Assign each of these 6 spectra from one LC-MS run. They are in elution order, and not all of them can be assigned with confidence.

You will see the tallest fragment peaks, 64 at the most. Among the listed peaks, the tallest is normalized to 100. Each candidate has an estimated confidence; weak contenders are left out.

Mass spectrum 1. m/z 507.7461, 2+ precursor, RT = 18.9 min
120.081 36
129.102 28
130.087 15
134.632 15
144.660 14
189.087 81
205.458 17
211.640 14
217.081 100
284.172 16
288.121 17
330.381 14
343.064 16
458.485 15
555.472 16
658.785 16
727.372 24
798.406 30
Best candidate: SEATAAAEHK
Confidence: high
Chemical formula: C41H67N13O17 | Neutral mass: 1013.478 Da | Residues the ladder does not order: S1-E2, T4-E8, H9-K10
Assigned peaks:
120.081 36 n/a
129.102 28 y1-H2O
130.087 15 y1-NH3
134.632 15 n/a
144.660 14 n/a
189.087 81 a2
205.458 17 n/a
211.640 14 n/a
217.081 100 b2
284.172 16 y2
288.121 17 b3
330.381 14 n/a
343.064 16 n/a
458.485 15 n/a
555.472 16 n/a
658.785 16 n/a
727.372 24 y7
798.406 30 y8

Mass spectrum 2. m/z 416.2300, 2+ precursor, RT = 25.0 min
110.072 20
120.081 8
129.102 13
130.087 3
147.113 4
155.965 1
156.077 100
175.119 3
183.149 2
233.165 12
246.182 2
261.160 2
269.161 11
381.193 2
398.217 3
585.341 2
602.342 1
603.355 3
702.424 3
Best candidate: EVGAGTAVK
Confidence: high
Chemical formula: C35H62N10O13 | Neutral mass: 830.445 Da | Residues the ladder does not order: G3-A7
Assigned peaks:
110.072 20 n/a
120.081 8 n/a
129.102 13 y1-H2O
130.087 3 y1-NH3
147.113 4 y1
155.965 1 n/a
156.077 100 n/a
175.119 3 n/a
183.149 2 n/a
233.165 12 n/a
246.182 2 y2
261.160 2 n/a
269.161 11 n/a
381.193 2 n/a
398.217 3 n/a
585.341 2 y7-H2O
602.342 1 n/a
603.355 3 y7
702.424 3 y8

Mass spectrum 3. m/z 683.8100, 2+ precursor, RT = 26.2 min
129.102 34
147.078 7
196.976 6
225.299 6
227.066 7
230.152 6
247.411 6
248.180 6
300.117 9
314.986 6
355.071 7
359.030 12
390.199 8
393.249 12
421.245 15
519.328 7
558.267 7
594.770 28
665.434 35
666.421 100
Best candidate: no peptide assigned
Neutral mass: 1365.605 Da

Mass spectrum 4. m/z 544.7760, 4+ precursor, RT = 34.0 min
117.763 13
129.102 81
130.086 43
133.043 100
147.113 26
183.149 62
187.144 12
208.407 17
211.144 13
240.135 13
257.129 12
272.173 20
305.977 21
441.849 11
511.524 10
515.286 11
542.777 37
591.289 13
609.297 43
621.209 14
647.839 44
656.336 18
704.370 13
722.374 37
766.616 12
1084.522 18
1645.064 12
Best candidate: QQTPPGLC[+57.0215]PLAGNSVHEDKK
Confidence: high
Chemical formula: C92H150N28O31S | Neutral mass: 2175.075 Da | Residues the ladder does not order: T3-G6, P9-L10, A11-V15, H16-K19
Assigned peaks:
117.763 13 n/a
129.102 81 y1-H2O
130.086 43 y1-NH3
133.043 100 imm(C(cam))
147.113 26 y1
183.149 62 internal PL-CO
187.144 12 n/a
208.407 17 n/a
211.144 13 internal PL
240.135 13 n/a
257.129 12 b2
272.173 20 n/a
305.977 21 n/a
441.849 11 n/a
511.524 10 n/a
515.286 11 n/a
542.777 37 y10²⁺
591.289 13 b6-H2O
609.297 43 b6
621.209 14 n/a
647.839 44 y12²⁺
656.336 18 y5
704.370 13 b7-H2O
722.374 37 b7
766.616 12 n/a
1084.522 18 y10
1645.064 12 n/a

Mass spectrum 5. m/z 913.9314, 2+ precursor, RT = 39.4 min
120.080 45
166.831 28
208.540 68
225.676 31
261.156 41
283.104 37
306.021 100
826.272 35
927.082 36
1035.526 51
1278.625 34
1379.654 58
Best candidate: ENGFTGWTETSVKENK
Confidence: high
Chemical formula: C79H119N21O29 | Neutral mass: 1825.848 Da | Residues the ladder does not order: E1-F4, G6-W7, T8-E14, N15-K16
Assigned peaks:
120.080 45 imm(F)
166.831 28 n/a
208.540 68 n/a
225.676 31 n/a
261.156 41 y2
283.104 37 b3-H2O
306.021 100 n/a
826.272 35 n/a
927.082 36 n/a
1035.526 51 y9
1278.625 34 y11
1379.654 58 y12

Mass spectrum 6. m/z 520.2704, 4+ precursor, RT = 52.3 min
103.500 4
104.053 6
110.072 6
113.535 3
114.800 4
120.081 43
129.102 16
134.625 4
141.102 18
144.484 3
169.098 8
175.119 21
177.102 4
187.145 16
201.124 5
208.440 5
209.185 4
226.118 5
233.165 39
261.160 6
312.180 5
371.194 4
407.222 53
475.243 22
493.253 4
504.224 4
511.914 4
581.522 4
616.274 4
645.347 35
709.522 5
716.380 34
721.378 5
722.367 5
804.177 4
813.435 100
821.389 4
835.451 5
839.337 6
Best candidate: IFMEKGDMVTLPAGIYHR
Confidence: high
Chemical formula: C94H148N24O25S2 | Neutral mass: 2077.052 Da | Residues the ladder does not order: I1-F2, M3-D7, M8-L11, G14-I15
Assigned peaks:
103.500 4 n/a
104.053 6 imm(M)
110.072 6 imm(H)
113.535 3 n/a
114.800 4 n/a
120.081 43 imm(F)
129.102 16 n/a
134.625 4 n/a
141.102 18 internal PA-CO
144.484 3 n/a
169.098 8 internal PA
175.119 21 y1
177.102 4 n/a
187.145 16 n/a
201.124 5 internal VT
208.440 5 n/a
209.185 4 n/a
226.118 5 internal PAG
233.165 39 a2
261.160 6 b2
312.180 5 y2
371.194 4 n/a
407.222 53 y7²⁺
475.243 22 y3
493.253 4 n/a
504.224 4 n/a
511.914 4 n/a
581.522 4 n/a
616.274 4 n/a
645.347 35 y5
709.522 5 n/a
716.380 34 y6
721.378 5 n/a
722.367 5 n/a
804.177 4 n/a
813.435 100 y7
821.389 4 b7
835.451 5 n/a
839.337 6 n/a

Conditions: The sample originates from Homo sapiens. Sample details: run type: fraction series; material: kidney cortex biopsy, pooled; fraction: gel slice 20. Digestion of the proteins employed trypsin. Recorded on Q Exactive HF.